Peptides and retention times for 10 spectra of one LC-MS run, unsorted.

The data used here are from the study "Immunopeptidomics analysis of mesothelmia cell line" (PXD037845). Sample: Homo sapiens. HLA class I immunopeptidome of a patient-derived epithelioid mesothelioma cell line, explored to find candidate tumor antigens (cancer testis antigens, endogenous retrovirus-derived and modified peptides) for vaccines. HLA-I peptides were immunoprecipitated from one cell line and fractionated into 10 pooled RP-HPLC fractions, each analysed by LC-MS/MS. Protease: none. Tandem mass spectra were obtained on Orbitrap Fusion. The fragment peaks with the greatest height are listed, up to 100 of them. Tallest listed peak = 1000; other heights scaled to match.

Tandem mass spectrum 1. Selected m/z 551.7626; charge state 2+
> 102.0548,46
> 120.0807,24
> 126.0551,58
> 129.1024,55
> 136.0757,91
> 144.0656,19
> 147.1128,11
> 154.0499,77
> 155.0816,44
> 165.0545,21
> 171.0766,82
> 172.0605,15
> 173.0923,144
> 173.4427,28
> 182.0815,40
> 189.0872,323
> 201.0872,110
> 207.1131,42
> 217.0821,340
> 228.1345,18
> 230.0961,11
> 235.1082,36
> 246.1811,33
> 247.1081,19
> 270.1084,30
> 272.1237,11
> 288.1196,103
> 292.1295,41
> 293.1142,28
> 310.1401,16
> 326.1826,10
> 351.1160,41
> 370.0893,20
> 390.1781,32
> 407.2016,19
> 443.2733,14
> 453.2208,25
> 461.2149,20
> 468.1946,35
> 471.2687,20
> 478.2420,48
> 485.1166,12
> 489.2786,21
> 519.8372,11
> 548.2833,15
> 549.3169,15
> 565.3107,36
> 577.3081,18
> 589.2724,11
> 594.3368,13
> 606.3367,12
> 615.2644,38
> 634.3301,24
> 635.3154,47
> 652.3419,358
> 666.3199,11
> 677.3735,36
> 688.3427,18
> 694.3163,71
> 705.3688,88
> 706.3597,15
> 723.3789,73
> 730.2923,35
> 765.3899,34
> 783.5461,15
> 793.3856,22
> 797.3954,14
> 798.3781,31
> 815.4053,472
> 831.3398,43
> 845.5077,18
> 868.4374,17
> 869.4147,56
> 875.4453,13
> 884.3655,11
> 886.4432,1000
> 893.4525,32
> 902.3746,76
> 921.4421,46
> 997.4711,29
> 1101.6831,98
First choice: SEAYSRVQY
Confidence: 99%
Next best: none in contention
Assignments: E immonium = 102.05, Y immonium = 136.08, internal-EA-CO = 173.09, y1 = 182.08, a2 = 189.09, internal-EA = 201.09, internal-AY-CO = 207.11, b2 = 217.08, internal-VQ = 228.13, internal-AY = 235.11, b3-H2O = 270.11, b3 = 288.12, y2-H2O = 292.13, y2-NH3 = 293.11, y2 = 310.14, internal-YSR = 407.20, internal-SRVQ = 471.27, internal-AYSR = 478.24, y4-NH3 = 548.28, y4 = 565.31, y5-H2O = 634.33, y5-NH3 = 635.32, y5 = 652.34, a6 = 666.32, b6 = 694.32, a7 = 765.39, b7 = 793.39, y6-H2O = 797.40, y6-NH3 = 798.38, y6 = 815.41, y7-H2O = 868.44, y7-NH3 = 869.41, y7 = 886.44, a8 = 893.45, b8 = 921.44, y8-H2O = 997.47
Elution time: 31.6 minutes

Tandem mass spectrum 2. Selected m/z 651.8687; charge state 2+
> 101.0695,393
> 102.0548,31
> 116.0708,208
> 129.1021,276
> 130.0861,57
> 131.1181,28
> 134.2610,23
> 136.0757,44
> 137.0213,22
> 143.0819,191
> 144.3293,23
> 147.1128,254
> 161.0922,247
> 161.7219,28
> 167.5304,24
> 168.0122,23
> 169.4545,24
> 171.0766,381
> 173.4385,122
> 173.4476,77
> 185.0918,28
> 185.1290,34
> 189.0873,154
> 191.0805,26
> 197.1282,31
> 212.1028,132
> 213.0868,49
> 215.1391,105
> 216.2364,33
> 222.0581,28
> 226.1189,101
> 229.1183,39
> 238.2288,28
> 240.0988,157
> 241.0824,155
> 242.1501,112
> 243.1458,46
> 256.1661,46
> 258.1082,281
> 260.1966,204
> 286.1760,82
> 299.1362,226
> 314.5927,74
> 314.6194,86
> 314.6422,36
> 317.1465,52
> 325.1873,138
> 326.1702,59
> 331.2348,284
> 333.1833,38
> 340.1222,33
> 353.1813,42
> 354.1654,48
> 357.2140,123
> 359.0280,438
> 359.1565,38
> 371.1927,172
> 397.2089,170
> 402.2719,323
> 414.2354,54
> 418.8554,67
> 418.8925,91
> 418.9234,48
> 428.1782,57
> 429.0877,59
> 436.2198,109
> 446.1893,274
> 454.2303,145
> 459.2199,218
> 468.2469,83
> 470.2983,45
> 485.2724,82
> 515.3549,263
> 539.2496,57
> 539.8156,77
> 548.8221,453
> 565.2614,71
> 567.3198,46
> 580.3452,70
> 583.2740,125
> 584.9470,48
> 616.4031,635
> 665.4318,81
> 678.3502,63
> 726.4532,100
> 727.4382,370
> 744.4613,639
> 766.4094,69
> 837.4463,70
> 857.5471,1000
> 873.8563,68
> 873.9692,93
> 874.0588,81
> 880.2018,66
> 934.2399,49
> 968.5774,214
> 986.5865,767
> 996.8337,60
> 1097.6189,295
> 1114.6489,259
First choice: STQELQTLAALK
Confidence: 99%
Next best: none in contention
Assignments: Q immonium = 101.07, E immonium = 102.05, y1-H2O = 129.10, y1-NH3 = 130.09, internal-AA = 143.08, y1 = 147.11, a2 = 161.09, b2-H2O = 171.08, internal-LA = 185.13, b2 = 189.09, internal-TL-H2O = 197.13, internal-TL = 215.14, internal-QE-H2O = 240.10, internal-LQ = 242.15, internal-LAA = 256.17, internal-QE = 258.11, y2 = 260.20, internal-TLA = 286.18, b3-H2O = 299.14, b3 = 317.15, y3 = 331.23, internal-QEL-H2O = 353.18, internal-TLAA = 357.21, internal-TQE = 359.16, internal-QEL = 371.19, y4 = 402.27, internal-QTLA = 414.24, b4-H2O = 428.18, b4 = 446.19, y5 = 515.35, y10-H2O++ = 548.82, y6 = 616.40, y7-H2O = 726.45, y7-NH3 = 727.44, y7 = 744.46, y8 = 857.55, y9-H2O = 968.58, y9 = 986.59, y10-NH3 = 1097.62, y10 = 1114.65
Elution time: 55.4 minutes

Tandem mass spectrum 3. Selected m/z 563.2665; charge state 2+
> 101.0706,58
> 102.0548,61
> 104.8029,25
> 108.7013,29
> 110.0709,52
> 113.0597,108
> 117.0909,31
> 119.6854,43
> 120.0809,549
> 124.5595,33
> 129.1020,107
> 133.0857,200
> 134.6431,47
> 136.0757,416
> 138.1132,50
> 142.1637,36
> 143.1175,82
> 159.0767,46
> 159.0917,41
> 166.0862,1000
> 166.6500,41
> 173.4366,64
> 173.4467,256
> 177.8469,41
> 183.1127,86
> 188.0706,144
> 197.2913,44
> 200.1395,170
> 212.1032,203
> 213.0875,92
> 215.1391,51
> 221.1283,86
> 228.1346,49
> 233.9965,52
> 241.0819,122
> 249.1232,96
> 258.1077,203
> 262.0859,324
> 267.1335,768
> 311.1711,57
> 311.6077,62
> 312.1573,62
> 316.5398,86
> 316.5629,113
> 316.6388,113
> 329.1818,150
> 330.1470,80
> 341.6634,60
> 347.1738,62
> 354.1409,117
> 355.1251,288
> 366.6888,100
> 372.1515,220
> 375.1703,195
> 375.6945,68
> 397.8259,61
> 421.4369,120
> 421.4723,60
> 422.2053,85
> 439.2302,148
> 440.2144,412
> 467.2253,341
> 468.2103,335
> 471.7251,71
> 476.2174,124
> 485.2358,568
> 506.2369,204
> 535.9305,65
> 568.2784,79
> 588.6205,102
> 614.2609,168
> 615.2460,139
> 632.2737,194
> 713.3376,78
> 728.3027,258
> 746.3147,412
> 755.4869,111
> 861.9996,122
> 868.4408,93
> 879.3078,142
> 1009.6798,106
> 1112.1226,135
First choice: QENIM(+15.99)NITF
Confidence: 99%
Next best: none in contention
Assignments: a1 = 101.07, E immonium = 102.05, F immonium = 120.08, y1 = 166.09, internal-NI-CO = 200.14, internal-IT = 215.14, internal-NI = 228.13, b2-NH3 = 241.08, y2-H2O = 249.12, b2 = 258.11, internal-M(+15.99)N = 262.09, y2 = 267.13, internal-NIT-H2O = 311.17, internal-NIT = 329.18, b3-H2O = 354.14, b3-NH3 = 355.13, b3 = 372.15, internal-NIM(+15.99) = 375.17, b4-H2O = 467.23, b4-NH3 = 468.21, internal-M(+15.99)NIT = 476.22, b4 = 485.24, b5-H2O = 614.26, b5-NH3 = 615.25, b5 = 632.27, b6-H2O = 728.30, b6 = 746.31
Elution time: 70.2 minutes

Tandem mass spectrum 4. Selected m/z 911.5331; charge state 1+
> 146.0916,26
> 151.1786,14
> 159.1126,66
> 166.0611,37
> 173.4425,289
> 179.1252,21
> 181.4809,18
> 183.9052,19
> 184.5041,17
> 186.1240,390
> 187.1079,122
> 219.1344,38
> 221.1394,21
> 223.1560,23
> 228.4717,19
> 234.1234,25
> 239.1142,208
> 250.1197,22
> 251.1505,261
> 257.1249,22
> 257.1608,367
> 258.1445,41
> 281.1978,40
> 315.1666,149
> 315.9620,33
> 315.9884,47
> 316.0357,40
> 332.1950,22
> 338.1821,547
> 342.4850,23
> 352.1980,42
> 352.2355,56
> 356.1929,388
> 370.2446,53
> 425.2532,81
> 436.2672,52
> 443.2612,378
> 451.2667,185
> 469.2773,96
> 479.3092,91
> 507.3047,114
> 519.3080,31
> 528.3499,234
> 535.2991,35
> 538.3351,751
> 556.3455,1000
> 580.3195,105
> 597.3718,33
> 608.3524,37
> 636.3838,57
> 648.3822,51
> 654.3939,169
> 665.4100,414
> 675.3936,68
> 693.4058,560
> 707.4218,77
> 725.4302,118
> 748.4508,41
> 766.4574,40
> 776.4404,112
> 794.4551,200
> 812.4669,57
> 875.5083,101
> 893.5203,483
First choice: SVAGKIHTV
Confidence: 99%
Next best: none in contention
Assignments: a2 = 159.11, internal-GK = 186.12, b2 = 187.11, y2 = 219.13, internal-IH-CO = 223.16, internal-HT = 239.11, internal-IH = 251.15, internal-AGK = 257.16, b3 = 258.14, b4 = 315.17, y3-H2O = 338.18, internal-IHT = 352.20, y3 = 356.19, internal-AGKI = 370.24, b5-H2O = 425.25, internal-GKIH = 436.27, b5 = 443.26, y4-H2O = 451.27, y4 = 469.28, a6 = 528.35, b6-H2O = 538.34, b6 = 556.35, y5 = 597.37, y6-H2O = 636.38, y6 = 654.39, a7 = 665.41, b7-H2O = 675.39, b7 = 693.41, y7-H2O = 707.42, y7 = 725.43, a8 = 766.46, b8-H2O = 776.44, b8 = 794.46, prec-H2O = 893.52
Elution time: 26.5 minutes

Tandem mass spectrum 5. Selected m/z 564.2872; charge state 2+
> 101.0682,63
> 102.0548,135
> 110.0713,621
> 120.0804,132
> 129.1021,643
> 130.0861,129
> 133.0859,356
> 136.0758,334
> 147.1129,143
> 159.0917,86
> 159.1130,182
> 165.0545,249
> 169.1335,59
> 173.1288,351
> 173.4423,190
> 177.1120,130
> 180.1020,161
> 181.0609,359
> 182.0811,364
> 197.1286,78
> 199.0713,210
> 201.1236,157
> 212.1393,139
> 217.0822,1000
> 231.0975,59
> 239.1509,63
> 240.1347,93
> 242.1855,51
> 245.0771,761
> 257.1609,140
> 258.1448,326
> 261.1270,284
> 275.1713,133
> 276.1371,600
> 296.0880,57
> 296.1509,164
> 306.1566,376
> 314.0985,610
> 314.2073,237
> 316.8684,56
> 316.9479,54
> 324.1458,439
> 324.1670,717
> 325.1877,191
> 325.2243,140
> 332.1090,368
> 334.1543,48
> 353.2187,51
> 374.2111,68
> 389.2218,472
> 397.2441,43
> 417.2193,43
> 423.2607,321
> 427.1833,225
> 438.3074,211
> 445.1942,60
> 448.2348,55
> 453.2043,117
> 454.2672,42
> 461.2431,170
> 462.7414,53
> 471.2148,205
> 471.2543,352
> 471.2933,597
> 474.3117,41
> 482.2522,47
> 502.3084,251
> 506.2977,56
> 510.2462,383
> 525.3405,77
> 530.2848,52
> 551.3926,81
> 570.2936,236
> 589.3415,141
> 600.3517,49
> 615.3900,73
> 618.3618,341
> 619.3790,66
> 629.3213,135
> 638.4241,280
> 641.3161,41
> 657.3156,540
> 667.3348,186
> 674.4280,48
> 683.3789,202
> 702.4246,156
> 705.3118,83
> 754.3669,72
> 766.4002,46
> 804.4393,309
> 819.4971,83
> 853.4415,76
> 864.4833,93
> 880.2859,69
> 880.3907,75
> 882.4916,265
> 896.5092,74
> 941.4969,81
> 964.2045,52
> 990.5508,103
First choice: DESLLM(+15.99)KLY
Confidence: 99%
Next best: none in contention
Assignments: E immonium = 102.05, Y immonium = 136.08, y1 = 182.08, a2 = 217.08, b2 = 245.08, b3-H2O = 314.10, internal-SLL = 314.21, b3 = 332.11, internal-LLM(+15.99) = 374.21, internal-LM(+15.99)K = 389.22, y3 = 423.26, b4-H2O = 427.18, b4 = 445.19, internal-SLLM(+15.99) = 461.24, internal-LLM(+15.99)K = 502.31, y4-CH4SO = 506.30, y4 = 570.29, y5-CH4SO = 619.38, b6-CH4SO = 641.32, y5 = 683.38, b6 = 705.31, y7-CH4SO = 819.50, b8-CH4SO = 882.49
Likely interfering peptide: SVHWFPVQK/2 at m/z 564.30, with y1 = 147.11, y2 = 275.17, b3 = 324.17, y4 = 471.29, b4 = 510.25, y5 = 618.36, b5 = 657.32, b6 = 754.37, y6 = 804.44, b7 = 853.44, y7 = 941.50
Elution time: 76.5 minutes

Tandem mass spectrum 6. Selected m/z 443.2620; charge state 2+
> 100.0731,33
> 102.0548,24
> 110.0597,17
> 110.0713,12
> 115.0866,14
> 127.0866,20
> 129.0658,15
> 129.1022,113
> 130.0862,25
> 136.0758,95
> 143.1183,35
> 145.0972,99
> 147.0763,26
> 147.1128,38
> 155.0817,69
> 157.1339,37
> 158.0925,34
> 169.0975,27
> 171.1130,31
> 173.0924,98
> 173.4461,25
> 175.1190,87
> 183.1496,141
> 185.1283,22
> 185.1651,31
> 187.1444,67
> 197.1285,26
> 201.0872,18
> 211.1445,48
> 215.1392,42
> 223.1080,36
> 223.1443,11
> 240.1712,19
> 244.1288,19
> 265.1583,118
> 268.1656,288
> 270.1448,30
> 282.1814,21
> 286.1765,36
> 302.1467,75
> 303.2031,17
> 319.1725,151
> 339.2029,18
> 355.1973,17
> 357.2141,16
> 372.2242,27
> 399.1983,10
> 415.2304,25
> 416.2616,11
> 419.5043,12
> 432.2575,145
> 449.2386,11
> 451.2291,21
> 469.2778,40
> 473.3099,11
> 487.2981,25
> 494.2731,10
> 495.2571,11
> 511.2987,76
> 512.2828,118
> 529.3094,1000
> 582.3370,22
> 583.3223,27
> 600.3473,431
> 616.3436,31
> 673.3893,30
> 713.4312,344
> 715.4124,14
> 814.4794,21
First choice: ATLAPIGSR
Confidence: 99%
Next best: none in contention
Assignments: internal-IG-CO = 143.12, a2 = 145.10, b2-H2O = 155.08, internal-LA-CO = 157.13, y1-NH3 = 158.09, internal-AP = 169.10, internal-IG = 171.11, b2 = 173.09, y1 = 175.12, internal-PI-CO = 183.15, internal-LA = 185.13, internal-TL-CO = 187.14, internal-TL-H2O = 197.13, internal-PI = 211.14, internal-TL = 215.14, y5++ = 265.16, b3-H2O = 268.17, internal-LAP = 282.18, b3 = 286.18, y3-NH3 = 302.15, y3 = 319.17, b4-H2O = 339.20, internal-PIGS = 355.20, b4 = 357.21, y4-NH3 = 415.23, y4 = 432.26, y5-H2O = 511.30, y5-NH3 = 512.28, y5 = 529.31, y6-H2O = 582.34, y6-NH3 = 583.32, y6 = 600.35, y7 = 713.43, y8 = 814.48
Elution time: 32.0 minutes

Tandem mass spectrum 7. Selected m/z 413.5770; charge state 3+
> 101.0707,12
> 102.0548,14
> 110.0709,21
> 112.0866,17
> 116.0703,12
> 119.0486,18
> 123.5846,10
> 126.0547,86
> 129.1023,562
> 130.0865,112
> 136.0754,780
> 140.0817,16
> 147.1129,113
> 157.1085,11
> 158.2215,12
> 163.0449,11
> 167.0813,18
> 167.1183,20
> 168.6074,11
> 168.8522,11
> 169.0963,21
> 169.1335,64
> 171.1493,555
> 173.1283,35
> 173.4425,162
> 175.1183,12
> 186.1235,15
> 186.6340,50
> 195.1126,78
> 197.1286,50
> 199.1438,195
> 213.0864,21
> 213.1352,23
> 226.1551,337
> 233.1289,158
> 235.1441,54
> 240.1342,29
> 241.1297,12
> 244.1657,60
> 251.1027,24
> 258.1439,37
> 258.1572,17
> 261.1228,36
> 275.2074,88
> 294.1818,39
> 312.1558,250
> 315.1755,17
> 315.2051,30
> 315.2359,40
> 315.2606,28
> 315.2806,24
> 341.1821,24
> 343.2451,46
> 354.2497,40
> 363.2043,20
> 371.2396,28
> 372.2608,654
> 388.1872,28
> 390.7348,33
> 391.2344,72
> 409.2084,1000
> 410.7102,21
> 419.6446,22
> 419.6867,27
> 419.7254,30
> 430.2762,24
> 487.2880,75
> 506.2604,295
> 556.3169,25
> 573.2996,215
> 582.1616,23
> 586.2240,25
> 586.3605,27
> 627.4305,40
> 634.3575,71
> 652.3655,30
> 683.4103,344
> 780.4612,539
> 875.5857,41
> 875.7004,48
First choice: VVYPPPVDPKK
Confidence: 99%
Next best: none in contention
Assignments: y1-H2O = 129.10, y1-NH3 = 130.09, Y immonium = 136.08, y1 = 147.11, internal-PP-CO = 167.12, internal-PV-CO = 169.13, a2 = 171.15, y3++ = 186.63, internal-PP = 195.11, internal-PV = 197.13, b2 = 199.14, internal-DP = 213.09, internal-PK = 226.16, internal-YP-CO = 233.13, y4-H2O++ = 235.14, internal-YP = 261.12, y2 = 275.21, internal-PPV = 294.18, internal-PVD = 312.16, internal-DPK = 341.18, y3-H2O = 354.25, y3 = 372.26, y7++ = 390.73, internal-PPPV = 391.23, internal-PPVD = 409.21, y4 = 487.29, internal-PPPVD = 506.26, b5 = 556.32, y5 = 586.36, internal-PPVDPK = 634.36, y6 = 683.41, y7 = 780.46
Elution time: 30.6 minutes

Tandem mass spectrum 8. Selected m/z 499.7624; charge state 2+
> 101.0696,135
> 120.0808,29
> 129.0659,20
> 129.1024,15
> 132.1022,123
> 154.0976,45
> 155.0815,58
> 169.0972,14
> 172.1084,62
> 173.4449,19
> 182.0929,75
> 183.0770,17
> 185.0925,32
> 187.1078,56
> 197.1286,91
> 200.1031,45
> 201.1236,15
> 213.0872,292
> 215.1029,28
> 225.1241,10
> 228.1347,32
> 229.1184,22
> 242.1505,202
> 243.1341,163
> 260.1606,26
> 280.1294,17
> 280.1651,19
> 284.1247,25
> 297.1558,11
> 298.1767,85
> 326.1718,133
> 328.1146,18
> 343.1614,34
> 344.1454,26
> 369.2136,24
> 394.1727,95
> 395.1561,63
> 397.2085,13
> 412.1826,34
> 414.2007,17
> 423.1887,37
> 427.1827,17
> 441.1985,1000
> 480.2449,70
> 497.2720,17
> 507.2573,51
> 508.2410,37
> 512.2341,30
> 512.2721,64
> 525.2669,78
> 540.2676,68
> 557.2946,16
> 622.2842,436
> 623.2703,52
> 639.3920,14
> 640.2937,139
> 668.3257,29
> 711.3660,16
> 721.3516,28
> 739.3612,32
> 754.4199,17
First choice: QAPDIDVQL
Confidence: 99%
Next best: none in contention
Assignments: a1 = 101.07, y1 = 132.10, a2 = 172.11, b2-H2O = 182.09, b2-NH3 = 183.08, b2 = 200.10, y2-H2O = 242.15, y2-NH3 = 243.13, y2 = 260.16, b3-NH3 = 280.13, internal-APD = 284.12, b3 = 297.16, internal-PDI = 326.17, internal-DVQ = 343.16, internal-DID = 344.15, b4-H2O = 394.17, b4-NH3 = 395.16, internal-APDI = 397.21, b4 = 412.18, internal-PDID = 441.20, a5 = 497.27, b5-H2O = 507.26, b5-NH3 = 508.24, b5 = 525.27, internal-PDIDV = 540.27, b6-H2O = 622.28, b6-NH3 = 623.27, b6 = 640.29, internal-PDIDVQ = 668.33, a7 = 711.37, b7-H2O = 721.35, b7 = 739.36
Elution time: 71.4 minutes

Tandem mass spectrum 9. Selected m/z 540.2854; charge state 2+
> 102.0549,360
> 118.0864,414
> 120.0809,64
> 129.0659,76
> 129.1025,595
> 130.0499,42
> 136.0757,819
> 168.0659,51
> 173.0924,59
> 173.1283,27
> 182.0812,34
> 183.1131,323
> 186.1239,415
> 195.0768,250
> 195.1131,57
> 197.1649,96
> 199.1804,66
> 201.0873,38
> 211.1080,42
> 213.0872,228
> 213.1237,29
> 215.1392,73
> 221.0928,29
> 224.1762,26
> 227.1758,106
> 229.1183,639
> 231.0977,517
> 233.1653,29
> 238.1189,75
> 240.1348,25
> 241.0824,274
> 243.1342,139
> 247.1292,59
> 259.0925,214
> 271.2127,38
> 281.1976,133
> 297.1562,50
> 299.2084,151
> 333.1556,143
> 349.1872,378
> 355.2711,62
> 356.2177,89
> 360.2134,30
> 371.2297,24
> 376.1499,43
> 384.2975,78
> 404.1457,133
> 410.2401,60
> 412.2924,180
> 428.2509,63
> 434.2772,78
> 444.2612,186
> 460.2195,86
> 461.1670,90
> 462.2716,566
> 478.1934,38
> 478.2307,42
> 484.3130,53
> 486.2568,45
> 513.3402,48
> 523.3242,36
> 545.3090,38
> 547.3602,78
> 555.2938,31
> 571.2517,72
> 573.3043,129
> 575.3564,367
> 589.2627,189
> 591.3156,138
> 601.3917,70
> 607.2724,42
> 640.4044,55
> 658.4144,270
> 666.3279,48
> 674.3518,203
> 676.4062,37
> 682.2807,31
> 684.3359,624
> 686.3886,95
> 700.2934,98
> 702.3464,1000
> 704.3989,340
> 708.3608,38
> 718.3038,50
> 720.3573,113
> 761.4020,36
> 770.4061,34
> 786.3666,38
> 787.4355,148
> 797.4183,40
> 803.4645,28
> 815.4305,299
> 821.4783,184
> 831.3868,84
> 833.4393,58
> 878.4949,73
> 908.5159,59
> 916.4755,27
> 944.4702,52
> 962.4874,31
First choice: EEYGKILEV
Confidence: 99%
Next best: none in contention
Assignments: a1 = 102.05, y1 = 118.09, Y immonium = 136.08, internal-GK = 186.12, internal-IL-CO = 199.18, internal-LE-CO = 215.14, internal-YG = 221.09, internal-IL = 227.18, y2-H2O = 229.12, a2 = 231.10, b2-H2O = 241.08, internal-LE = 243.13, y2 = 247.13, b2 = 259.09, internal-GKI = 299.21, internal-YGK = 349.19, internal-KIL = 355.27, internal-ILE = 356.22, y3 = 360.21, b3-H2O = 404.15, internal-GKIL = 412.29, b4-H2O = 461.17, internal-YGKI = 462.27, internal-EYGK = 478.23, internal-KILE = 484.31, b5-H2O = 589.26, y5 = 601.39, b5 = 607.27, y6-H2O = 640.40, y6 = 658.41, b6-H2O = 702.35, b6 = 720.36, y7-H2O = 803.46, b7-H2O = 815.43, y7 = 821.48, b7 = 833.44, b8-H2O = 944.47, b8 = 962.49
Elution time: 58.3 minutes

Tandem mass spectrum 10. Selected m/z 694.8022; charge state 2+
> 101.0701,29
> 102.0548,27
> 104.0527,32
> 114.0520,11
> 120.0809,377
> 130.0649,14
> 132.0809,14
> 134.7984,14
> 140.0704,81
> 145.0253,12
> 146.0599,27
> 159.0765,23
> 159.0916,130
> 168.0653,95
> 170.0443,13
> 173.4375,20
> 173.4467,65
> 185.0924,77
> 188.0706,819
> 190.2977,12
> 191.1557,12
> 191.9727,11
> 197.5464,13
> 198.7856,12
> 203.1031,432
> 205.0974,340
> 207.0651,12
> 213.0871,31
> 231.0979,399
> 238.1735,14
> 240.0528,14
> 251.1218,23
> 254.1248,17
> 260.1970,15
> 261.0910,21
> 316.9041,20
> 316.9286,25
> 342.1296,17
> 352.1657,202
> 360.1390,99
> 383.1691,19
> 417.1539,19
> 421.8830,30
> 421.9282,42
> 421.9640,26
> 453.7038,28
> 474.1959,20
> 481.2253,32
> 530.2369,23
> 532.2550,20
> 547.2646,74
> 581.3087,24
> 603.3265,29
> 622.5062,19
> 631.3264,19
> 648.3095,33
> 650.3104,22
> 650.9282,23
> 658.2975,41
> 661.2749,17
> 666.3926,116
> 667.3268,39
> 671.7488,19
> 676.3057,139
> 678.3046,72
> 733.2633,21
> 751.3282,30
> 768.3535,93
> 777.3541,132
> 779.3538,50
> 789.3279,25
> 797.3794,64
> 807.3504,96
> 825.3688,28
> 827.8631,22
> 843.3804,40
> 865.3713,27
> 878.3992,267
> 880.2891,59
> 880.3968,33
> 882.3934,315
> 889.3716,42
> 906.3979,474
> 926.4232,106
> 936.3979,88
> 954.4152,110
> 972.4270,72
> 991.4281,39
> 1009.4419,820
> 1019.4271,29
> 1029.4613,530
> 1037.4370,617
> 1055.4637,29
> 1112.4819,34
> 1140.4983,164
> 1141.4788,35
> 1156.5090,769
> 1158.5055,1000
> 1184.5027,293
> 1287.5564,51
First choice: TEEFNREMFW
Confidence: 99%
Next best: none in contention
Assignments: E immonium = 102.05, M immonium = 104.05, F immonium = 120.08, W immonium = 159.09, a2 = 203.10, y1 = 205.10, b2-H2O = 213.09, b2 = 231.10, internal-EM = 261.09, b3-H2O = 342.13, y2 = 352.17, b3 = 360.14, b7++ = 453.70, internal-EFNR = 547.26, y5-NH3 = 751.33, y5 = 768.35, b6 = 777.35, y6-NH3 = 865.37, a7 = 878.40, y6 = 882.39, b7-NH3 = 889.37, b7 = 906.40, a8 = 1009.44, b8-H2O = 1019.43, y7 = 1029.46, b8 = 1037.44, y8-H2O = 1140.50, y8-NH3 = 1141.48, a9 = 1156.51, y8 = 1158.51, b9 = 1184.50, y9 = 1287.56
Elution time: 78.2 minutes